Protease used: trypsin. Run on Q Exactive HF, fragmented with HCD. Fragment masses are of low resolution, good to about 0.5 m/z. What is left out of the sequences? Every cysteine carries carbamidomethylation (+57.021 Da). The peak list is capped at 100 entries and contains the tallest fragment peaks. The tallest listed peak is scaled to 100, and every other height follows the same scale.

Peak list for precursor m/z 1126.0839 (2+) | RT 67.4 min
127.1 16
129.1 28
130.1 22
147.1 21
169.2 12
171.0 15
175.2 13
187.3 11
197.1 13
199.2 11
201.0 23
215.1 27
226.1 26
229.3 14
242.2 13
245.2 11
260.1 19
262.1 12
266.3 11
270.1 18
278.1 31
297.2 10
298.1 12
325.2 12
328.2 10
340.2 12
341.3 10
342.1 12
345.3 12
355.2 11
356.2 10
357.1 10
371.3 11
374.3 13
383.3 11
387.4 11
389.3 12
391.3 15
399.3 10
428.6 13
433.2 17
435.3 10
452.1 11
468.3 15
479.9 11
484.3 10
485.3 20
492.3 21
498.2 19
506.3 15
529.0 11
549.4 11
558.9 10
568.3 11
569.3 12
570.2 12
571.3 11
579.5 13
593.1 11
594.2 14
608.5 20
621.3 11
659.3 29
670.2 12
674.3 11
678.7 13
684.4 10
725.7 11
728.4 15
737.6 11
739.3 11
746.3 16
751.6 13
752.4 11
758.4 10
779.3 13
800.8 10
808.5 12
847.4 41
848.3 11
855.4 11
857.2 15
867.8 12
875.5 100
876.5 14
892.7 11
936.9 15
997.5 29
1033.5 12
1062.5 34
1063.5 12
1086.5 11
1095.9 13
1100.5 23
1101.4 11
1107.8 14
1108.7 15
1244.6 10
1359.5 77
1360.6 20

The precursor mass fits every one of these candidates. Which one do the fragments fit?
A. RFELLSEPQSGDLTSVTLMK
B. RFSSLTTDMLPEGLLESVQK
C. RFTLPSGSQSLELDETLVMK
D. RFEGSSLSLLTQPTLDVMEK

A. Match counts for b and y ions: 15 for A, 3 for B, 3 for C and 5 for D.

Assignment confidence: 0.99
Fragment annotation: 129.1 -> a1 or y1-H2O; 147.1 -> y1; 260.1 -> y2-H2O; 278.1 -> y2; 391.3 -> y3; 433.2 -> b3; 492.3 -> y4; 659.3 -> b5; 728.4 -> b6-H2O; 746.3 -> b6; 779.3 -> y7; 847.4 -> a7; 875.5 -> b7; 876.5 -> b7 isotope; 1100.5 -> b9; 1101.4 -> b9 isotope; 1244.6 -> b11; 1359.5 -> b12; 1360.6 -> b12 isotope